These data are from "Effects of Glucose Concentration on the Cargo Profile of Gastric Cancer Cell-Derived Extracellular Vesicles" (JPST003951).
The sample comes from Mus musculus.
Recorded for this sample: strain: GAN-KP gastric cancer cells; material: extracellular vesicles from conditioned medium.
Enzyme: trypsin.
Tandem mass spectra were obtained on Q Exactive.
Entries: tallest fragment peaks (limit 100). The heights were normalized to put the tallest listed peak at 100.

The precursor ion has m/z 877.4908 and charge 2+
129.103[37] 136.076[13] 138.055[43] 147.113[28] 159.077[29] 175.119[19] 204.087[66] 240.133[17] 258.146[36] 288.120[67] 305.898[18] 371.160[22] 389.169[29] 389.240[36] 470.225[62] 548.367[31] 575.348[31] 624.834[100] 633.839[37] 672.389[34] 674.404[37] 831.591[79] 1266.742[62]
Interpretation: TGETVKVEHVVSVLEK
P(correct): 0.99
Mods: none | Calculated monoisotopic mass: 1752.9622 Da | Explained intensity: 62% | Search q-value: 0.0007 | Source protein: UDP-glucose:glycoprotein glucosyltransferase 1 (Uggt1, Q6P5E4) | Position in protein: 580-595 | Order taken from the database: T1-G2, K6-V10, V11-S12, L14-E15
Marked peaks: 147.113 = y1, 389.240 = y3, 674.404 = y6, 1266.742 = y11, 159.077 = b2, 288.120 = b3, 389.169 = b4, 633.839 = b12 2+, 129.103 = y1-H2O, 258.146 = y2-H2O, 371.160 = b4-H2O, 470.225 = b5-H2O, 624.834 = b12-H2O 2+